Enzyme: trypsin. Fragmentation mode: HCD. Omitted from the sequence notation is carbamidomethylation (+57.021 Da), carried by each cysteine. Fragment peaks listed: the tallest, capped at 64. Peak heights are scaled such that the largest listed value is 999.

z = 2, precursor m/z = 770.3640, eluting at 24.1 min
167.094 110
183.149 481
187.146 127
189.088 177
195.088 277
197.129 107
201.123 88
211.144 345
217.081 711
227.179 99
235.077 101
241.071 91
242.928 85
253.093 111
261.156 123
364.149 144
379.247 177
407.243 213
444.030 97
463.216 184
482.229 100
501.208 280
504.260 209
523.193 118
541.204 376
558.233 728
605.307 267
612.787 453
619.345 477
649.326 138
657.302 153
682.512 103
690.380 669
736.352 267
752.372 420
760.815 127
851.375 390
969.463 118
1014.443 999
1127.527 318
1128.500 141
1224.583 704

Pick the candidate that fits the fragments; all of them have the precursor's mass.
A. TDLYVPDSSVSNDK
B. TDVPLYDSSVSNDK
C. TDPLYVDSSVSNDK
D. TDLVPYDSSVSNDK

Answer: B

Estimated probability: 99%
Identified fragments:
- a2, 189.088
- b2, 217.081
- y4, 463.216
- y11++, 612.787
- y6, 649.326
- y7, 736.352
- y8, 851.375
- y9, 1014.443
- y10, 1127.527
- y11, 1224.583